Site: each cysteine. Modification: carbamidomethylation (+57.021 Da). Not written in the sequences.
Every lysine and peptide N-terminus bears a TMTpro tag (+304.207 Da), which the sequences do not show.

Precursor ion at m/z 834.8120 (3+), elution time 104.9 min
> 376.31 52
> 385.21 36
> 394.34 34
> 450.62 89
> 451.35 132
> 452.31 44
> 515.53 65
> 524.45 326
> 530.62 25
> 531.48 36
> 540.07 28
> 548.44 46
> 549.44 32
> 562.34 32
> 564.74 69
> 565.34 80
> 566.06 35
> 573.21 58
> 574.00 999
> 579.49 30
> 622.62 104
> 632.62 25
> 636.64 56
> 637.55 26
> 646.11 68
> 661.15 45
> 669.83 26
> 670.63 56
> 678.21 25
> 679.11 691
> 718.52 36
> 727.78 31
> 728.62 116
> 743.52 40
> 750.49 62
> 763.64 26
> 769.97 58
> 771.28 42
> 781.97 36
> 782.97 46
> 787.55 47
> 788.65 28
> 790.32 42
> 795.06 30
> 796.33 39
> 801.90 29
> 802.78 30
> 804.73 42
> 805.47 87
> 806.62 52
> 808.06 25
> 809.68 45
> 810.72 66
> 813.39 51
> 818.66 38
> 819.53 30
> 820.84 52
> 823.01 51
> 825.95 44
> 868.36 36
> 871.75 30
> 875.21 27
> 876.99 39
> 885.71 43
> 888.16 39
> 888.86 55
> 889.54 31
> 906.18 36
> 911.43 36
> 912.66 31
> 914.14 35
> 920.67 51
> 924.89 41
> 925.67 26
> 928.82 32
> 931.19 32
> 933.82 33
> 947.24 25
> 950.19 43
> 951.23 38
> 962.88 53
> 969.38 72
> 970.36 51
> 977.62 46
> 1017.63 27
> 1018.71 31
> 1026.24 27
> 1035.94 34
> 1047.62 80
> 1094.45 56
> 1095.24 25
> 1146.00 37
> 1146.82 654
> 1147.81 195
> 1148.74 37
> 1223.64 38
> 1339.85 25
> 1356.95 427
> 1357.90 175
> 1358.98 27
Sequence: APSGTSLEVPIPEGLNGQK (confidence 0.99)
PTMs: only the fixed ones | Calculated monoisotopic mass: 2501.3986 Da | Mass error: +6.2 ppm | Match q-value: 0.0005 | Neutral mass: 2501.414 Da
Fragment ions:
- b1, 376.31
- y1, 451.35
- y1 M+1, 452.31
- b8^2, 524.45
- b9^2, 574.00
- y2, 579.49
- b10^2, 622.62
- y3, 636.64
- y3 M+1, 637.55
- y10^2 or b11^2, 679.11
- y11^2, 728.62
- b6, 805.47
- b6 M+1, 806.62
- y6, 920.67
- b8, 1047.62
- y8 or b9, 1146.82
- y10 or b11, 1356.95

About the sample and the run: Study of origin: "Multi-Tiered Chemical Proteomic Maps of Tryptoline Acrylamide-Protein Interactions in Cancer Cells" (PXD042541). The specimen is from Homo sapiens. The sample: strain: Ramos; material: cells. Digestion protease: trypsin. Tandem mass spectra were obtained by CID. Fragments were measured at unit resolution, so match them within 0.5 m/z.